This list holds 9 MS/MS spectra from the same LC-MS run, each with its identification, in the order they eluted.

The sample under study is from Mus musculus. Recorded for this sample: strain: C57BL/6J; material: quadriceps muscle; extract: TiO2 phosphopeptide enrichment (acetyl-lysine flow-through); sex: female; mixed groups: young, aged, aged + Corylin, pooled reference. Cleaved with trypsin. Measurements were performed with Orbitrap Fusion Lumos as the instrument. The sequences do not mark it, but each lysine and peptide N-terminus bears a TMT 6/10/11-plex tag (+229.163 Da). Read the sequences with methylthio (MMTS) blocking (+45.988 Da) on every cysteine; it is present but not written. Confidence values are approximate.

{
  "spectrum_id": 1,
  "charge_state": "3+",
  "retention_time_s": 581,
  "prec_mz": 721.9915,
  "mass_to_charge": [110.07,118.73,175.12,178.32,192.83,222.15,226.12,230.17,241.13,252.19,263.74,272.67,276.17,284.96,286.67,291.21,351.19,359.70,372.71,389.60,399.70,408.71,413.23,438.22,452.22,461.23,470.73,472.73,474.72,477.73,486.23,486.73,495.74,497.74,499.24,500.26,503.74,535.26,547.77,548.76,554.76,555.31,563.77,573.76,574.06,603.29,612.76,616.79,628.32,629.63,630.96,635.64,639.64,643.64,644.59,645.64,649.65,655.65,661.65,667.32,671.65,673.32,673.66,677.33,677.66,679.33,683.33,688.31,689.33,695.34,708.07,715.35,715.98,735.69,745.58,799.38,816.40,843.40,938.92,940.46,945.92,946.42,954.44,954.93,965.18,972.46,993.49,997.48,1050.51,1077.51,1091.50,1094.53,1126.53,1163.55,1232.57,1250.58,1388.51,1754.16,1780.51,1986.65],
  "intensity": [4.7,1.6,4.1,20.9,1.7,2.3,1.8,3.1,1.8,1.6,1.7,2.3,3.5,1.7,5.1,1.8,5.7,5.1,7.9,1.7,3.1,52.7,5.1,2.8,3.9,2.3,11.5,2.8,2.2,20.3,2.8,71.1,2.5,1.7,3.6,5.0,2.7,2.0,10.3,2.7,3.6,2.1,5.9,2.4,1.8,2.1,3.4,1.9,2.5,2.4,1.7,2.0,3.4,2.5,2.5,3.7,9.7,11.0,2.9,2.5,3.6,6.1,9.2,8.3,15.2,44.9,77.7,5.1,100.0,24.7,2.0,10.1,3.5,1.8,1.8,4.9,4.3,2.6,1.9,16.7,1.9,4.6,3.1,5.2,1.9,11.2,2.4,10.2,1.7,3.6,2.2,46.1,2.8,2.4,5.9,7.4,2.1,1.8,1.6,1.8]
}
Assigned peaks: 276.17 y2 +RT, 413.23 y3 +H, 500.26 y4 +S, 628.32 y5 +Q, 715.35 y6 +S, 843.40 y7 +Q, 940.46 y8 +P, 470.73 y8^2, 997.48 y9 +G, 499.24 y9^2, 1094.53 y10 +P, 547.77 y10^2, 222.15 b2^2 +GR, 286.67 b3^2 +E, 351.19 b4^2 +E, 816.40 b5 +D, 408.71 b5^2, 452.22 b6^2 +S, 612.76 b9^2 +S(ph)PG, 1077.51 y10-NH3, 1163.55 y11-H3PO4, 1250.58 y12-H3PO4, 555.31 b3-NH3, 799.38 b5-NH3, 399.70 b5-H2O^2, 972.46 b7-H3PO4, 486.73 b7-H3PO4^2, 535.26 b8-H3PO4^2, 1126.53 b9-H3PO4, 563.77 b9-H3PO4^2, 689.33 parent-H3PO4^3, 715.98 parent-H2O^3, 226.12 int(PQ), 110.07 Imm-H, 230.17 intact tag
Proposed sequence: GREEDSS(ph)PGPQSQSHRT, 99%
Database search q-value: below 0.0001
Measured neutral mass: 2162.953 Da
Order not shown by the fragments: G1-R2, R16-T17

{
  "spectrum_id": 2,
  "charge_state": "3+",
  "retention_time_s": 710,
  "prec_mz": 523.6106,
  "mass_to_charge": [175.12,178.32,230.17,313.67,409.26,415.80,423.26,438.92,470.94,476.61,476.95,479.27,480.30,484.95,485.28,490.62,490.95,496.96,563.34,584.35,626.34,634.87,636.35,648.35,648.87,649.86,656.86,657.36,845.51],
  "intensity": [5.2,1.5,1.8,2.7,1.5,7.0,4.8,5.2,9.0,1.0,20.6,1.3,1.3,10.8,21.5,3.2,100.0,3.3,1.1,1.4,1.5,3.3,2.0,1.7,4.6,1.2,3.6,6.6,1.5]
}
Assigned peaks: 175.12 y1 +R, 845.51 b3 +EKE, 423.26 b3^2, 626.34 y5-H3PO4, 313.67 y5-H3PO4^2, 584.35 b6-H3PO4^2, 648.87 b7-H3PO4^2, 490.95 parent-H3PO4^3, 230.17 intact tag
Proposed sequence: EKEPS(ph)RER, 90%
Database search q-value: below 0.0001
Measured neutral mass: 1567.810 Da
Order not shown by the fragments: E1-E3, P4-E7

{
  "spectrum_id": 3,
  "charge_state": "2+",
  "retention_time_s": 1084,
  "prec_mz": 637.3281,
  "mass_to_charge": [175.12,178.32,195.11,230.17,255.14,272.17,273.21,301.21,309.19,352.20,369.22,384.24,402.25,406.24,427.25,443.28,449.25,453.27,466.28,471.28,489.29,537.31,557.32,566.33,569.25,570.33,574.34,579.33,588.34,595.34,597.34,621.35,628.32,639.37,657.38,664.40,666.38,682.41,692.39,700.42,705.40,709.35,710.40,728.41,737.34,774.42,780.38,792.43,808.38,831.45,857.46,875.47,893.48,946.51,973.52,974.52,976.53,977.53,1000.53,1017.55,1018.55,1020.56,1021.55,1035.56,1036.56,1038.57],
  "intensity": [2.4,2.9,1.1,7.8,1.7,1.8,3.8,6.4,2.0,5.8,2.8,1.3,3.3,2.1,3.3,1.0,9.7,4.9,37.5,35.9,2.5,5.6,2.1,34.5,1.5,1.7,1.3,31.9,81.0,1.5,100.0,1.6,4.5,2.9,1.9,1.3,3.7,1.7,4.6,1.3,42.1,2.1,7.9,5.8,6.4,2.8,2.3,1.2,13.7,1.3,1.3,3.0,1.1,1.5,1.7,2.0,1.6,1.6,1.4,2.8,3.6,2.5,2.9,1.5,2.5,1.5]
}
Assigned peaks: 175.12 y1 +R, 272.17 y2 +P, 369.22 y3 +P, 466.28 y4 +P, 537.31 y5 +A, 705.40 y7 +PA, 301.21 b1 +A, 402.25 b2 +T, 569.25 b3 +S(ph), 737.34 b5 +PA, 808.38 b6 +A, 255.14 y2-NH3, 352.20 y3-NH3, 449.25 y4-NH3, 774.42 y8-H3PO4, 875.47 y9-H3PO4, 384.24 b2-H2O, 471.28 b3-H3PO4, 639.37 b5-H3PO4, 710.40 b6-H3PO4, 273.21 a1, 709.35 a5, 780.38 a6, 588.34 parent-H3PO4^2, 628.32 parent-H2O^2, 195.11 int(PP), 230.17 intact tag
Proposed sequence: ATS(ph)PAAPPPR, 95%; else AT(ph)SPAAPPPR, 5%
Too few site-determining ions to place the modification firmly.
Measured neutral mass: 1272.642 Da
Order not shown by the fragments: P4-A5

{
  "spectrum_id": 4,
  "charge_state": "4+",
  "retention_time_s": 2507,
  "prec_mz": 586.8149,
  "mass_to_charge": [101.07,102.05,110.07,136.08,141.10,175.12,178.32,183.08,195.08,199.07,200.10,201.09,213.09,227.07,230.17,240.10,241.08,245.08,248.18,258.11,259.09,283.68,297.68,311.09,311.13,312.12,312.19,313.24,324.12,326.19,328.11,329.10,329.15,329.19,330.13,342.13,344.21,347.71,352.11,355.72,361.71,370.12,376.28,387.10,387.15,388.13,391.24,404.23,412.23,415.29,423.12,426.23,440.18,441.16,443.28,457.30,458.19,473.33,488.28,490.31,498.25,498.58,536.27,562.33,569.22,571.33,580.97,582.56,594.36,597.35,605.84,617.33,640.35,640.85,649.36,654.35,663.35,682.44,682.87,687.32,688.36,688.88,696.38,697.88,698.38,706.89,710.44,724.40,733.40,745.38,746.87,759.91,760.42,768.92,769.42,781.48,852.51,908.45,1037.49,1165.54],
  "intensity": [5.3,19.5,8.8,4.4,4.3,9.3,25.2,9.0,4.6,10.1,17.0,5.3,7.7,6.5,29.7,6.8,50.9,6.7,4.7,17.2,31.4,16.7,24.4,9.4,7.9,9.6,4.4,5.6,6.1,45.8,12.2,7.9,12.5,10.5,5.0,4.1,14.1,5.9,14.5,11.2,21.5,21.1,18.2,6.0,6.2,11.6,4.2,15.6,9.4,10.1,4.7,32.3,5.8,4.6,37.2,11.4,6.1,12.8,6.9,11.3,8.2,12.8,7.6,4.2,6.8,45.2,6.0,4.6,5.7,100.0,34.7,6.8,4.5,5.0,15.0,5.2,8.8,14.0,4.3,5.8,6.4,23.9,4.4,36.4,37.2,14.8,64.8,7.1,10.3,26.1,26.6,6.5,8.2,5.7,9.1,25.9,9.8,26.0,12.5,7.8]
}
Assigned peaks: 175.12 y1 +R, 329.19 y3 +GP, 571.33 y8^2, 746.87 y11^2 +PSS(ph), 498.25 y11^3, 344.21 b1 +N, 443.28 b2 +V, 597.35 b4 +PG, 710.44 b5 +L, 781.48 b6 +A, 852.51 b7 +A, 605.84 y9-H3PO4^2, 649.36 y10-H3PO4^2, 697.88 y11-H3PO4^2, 733.40 y12-H3PO4^2, 768.92 y13-H3PO4^2, 415.29 a2, 682.44 a5, 562.33 parent-H3PO4^4, 582.56 parent-NH3^4, 101.07 Imm-Q, 102.05 Imm-E, 230.17 intact tag, 498.58 y11^3 iso1, 698.38 y11-H3PO4^2 iso1, 769.42 y13-H3PO4^2 iso1
Proposed sequence: NVPGLAAPSS(ph)PTQKEGPR, 95%
Measured neutral mass: 2343.230 Da
Order not shown by the fragments: P3-G4, P8-S10, P11-E15, G16-P17

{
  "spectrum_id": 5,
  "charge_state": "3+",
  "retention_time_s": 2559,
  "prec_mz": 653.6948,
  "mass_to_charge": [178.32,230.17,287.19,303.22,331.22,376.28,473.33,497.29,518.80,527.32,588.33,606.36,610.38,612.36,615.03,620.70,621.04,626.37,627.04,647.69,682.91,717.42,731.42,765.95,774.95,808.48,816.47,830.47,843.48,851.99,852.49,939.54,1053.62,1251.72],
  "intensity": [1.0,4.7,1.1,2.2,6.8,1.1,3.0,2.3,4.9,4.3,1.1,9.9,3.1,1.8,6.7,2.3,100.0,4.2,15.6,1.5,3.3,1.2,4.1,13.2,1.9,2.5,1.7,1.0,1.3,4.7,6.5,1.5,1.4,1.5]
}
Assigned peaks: 376.28 y1 +K, 473.33 y2 +P, 1053.62 y7, 527.32 y7^2, 1251.72 y9 +PT, 626.37 y9^2, 682.91 y10^2 +L, 331.22 b1 +T, 939.54 y6-NH3, 518.80 y7-NH3^2, 717.42 y11-H3PO4^2, 765.95 y12-H3PO4^2, 497.29 b3-H3PO4, 610.38 b4-H3PO4, 808.48 b6-H3PO4, 303.22 a1, 621.04 parent-H3PO4^3, 647.69 parent-H2O^3, 230.17 intact tag
Proposed sequence: TPS(ph)LPTPPTREPK, 99%
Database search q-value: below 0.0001
Measured neutral mass: 1958.063 Da
Order not shown by the fragments: P2-S3, P5-T6, P7-E11

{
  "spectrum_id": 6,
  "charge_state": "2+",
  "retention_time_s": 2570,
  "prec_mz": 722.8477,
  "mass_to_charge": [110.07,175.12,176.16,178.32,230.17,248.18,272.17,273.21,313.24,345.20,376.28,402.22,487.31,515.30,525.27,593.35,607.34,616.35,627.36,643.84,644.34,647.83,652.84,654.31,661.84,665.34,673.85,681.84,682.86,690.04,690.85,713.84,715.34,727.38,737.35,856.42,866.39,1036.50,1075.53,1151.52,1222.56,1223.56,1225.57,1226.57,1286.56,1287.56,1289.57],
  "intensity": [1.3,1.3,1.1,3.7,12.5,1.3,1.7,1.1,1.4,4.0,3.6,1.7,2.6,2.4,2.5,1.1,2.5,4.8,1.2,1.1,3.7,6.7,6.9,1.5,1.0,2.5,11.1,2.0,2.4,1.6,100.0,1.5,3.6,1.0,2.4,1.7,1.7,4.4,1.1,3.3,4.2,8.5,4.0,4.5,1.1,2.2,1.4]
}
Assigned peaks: 525.27 y2 +KC, 654.31 y3 +E, 345.20 b1 +D, 402.22 b2 +G, 515.30 b3 +L, 644.34 b4 +E, 737.35 y4-CH4SO, 866.39 y5-CH4SO, 1036.50 y7-CH4SO, 727.38 b5-CH4SO, 856.42 b6-CH4SO, 487.31 a3, 616.35 a4, 690.85 parent-CH4SO^2, 713.84 parent-H2O^2, 230.17 intact tag
Proposed sequence: DGLEM(ox)EKC, 90%
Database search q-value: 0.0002
Measured neutral mass: 1443.681 Da
Order not shown by the fragments: K7-C8

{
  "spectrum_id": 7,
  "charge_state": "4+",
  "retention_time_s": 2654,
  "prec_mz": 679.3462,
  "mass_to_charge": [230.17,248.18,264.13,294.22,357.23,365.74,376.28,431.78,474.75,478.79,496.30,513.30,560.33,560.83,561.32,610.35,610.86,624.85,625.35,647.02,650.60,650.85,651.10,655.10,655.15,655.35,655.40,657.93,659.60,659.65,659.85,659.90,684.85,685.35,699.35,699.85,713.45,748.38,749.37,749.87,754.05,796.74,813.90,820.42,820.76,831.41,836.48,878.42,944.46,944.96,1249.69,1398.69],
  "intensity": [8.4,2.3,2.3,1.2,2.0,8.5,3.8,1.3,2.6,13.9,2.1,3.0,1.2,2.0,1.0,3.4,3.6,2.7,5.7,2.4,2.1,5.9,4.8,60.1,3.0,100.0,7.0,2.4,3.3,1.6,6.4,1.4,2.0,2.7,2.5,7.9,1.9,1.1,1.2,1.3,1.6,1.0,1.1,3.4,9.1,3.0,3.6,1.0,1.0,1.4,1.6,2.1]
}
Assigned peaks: 376.28 y1 +K, 365.74 y4^2 +PTR, 478.79 y6^2 +PE, 294.22 b1^2 +K, 431.78 b3^2 +FQ, 496.30 b4^2 +E, 560.33 b5^2 +Q, 624.85 b6^2 +E, 699.35 b7^2 +C, 713.45 y4-NH3, 357.23 y4-NH3^2, 513.30 y7-H3PO4^2, 610.35 y9-H3PO4^2, 684.85 y10-H3PO4^2, 749.37 y11-H3PO4^2, 230.17 intact tag, 610.86 y9-H3PO4^2 iso1, 685.35 y10-H3PO4^2 iso1, 749.87 y11-H3PO4^2 iso1
Proposed sequence: KFQEQECPPS(ph)PEPTRK, 99%
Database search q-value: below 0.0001
Measured neutral mass: 2713.356 Da
Order not shown by the fragments: F2-Q3, P8-S10, P11-E12, P13-R15

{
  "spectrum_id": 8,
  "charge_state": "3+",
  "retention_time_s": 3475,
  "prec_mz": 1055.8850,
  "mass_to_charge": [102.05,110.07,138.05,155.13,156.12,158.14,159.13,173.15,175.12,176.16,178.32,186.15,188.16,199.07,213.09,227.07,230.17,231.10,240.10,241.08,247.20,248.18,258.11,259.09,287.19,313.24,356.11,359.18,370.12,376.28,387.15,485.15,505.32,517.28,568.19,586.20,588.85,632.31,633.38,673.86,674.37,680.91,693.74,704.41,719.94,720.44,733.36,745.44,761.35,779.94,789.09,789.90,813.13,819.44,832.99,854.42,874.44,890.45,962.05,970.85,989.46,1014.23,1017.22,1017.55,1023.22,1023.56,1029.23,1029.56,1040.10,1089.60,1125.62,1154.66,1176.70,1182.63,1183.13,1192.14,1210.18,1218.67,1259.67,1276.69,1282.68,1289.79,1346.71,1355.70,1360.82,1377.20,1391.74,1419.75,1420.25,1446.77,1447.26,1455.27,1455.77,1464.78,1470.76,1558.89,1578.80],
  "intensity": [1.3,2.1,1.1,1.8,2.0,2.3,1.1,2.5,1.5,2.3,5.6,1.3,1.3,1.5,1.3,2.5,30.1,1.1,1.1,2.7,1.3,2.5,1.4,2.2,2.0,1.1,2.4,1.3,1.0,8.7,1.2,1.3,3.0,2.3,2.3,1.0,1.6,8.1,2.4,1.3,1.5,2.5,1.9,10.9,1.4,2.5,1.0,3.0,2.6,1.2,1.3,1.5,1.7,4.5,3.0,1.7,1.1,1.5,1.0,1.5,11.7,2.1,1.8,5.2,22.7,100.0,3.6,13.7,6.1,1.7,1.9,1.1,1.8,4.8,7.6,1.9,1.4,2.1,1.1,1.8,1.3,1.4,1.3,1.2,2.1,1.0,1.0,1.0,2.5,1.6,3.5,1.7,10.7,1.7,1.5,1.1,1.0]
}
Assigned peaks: 376.28 y1 +K, 505.32 y2 +E, 633.38 y3 +Q, 704.41 y4 +A, 819.44 y5 +D, 1176.70 y6 +K, 588.85 y6^2, 1289.79 y7 +L, 1360.82 y8 +A, 680.91 y8^2, 745.44 y9^2 +E, 287.19 b1 +G, 517.28 b3 +TE, 632.31 b4 +D, 761.35 b5 +E, 874.44 b6 +L, 989.46 b7 +D, 1346.71 b8 +K, 673.86 b8^2, 1558.89 y10-H3PO4, 779.94 y10-H3PO4^2, 1040.10 y12-H3PO4^2, 1218.67 y15-H3PO4^2, 1578.80 b10-H3PO4, 789.90 b10-H3PO4^2, 854.42 b11-H3PO4^2, 1182.63 b15-H3PO4^2, 733.36 a5, 1023.22 parent-H3PO4^3, 102.05 Imm-E, 230.17 intact tag, 674.37 b8^2 iso1, 1183.13 b15-H3PO4^2 iso1
Proposed sequence: GTEDELDKYS(ph)EALKDAQEK, 99%
Measured neutral mass: 3164.633 Da
Order not shown by the fragments: T2-E3, Y9-S10

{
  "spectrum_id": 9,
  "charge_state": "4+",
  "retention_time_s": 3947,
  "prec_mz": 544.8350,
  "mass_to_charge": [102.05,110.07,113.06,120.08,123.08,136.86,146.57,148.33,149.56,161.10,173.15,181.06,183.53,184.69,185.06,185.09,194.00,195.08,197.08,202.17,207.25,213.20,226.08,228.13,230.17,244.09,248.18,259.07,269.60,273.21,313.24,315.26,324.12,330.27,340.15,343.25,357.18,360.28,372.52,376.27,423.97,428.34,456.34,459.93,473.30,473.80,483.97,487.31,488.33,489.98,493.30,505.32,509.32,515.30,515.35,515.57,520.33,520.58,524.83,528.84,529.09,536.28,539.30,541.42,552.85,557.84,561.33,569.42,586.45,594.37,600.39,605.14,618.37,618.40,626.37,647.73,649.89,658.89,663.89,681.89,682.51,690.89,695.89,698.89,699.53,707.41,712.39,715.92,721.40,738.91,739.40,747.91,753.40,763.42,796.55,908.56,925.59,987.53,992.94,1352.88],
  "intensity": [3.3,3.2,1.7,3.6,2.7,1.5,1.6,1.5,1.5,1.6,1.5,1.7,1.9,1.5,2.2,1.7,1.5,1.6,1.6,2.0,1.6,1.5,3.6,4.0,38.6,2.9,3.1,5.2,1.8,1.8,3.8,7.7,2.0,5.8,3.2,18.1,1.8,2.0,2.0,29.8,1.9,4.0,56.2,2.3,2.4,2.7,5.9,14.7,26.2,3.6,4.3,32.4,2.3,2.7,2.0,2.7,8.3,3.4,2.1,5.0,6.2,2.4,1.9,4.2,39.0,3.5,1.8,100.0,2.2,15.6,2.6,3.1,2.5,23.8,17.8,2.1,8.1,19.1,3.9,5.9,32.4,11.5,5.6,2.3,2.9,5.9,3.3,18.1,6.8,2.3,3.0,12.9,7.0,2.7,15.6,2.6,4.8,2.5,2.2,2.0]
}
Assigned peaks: 376.27 y1 +K, 505.32 y2 +E, 618.40 y3 +L, 488.33 y4^2 +K, 552.85 y5^2 +E, 626.37 y6^2 +M(ox), 690.89 y7^2 +E, 747.91 y8^2 +N, 343.25 b1 +I, 456.34 b2 +L, 569.42 b3 +L, 682.51 b4 +L, 796.55 b5 +N, 925.59 b6 +E, 487.31 y2-H2O, 600.39 y3-H2O, 594.37 y6-CH4SO^2, 658.89 y7-CH4SO^2, 681.89 y7-H2O^2, 715.92 y8-CH4SO^2, 738.91 y8-H2O^2, 739.40 y8-NH3^2, 908.56 b6-NH3, 315.26 a1, 428.34 a2, 541.42 a3, 528.84 parent-CH4SO^4, 226.08 int(NE-H2O), 228.13 int(LN), 244.09 int(NE), 357.18 int(LNE), 102.05 Imm-E, 230.17 intact tag, 529.09 parent-CH4SO^4 iso1
Proposed sequence: ILLLNEM(ox)EKLEK, 99%
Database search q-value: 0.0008
Measured neutral mass: 2175.311 Da
Order not shown by the fragments: none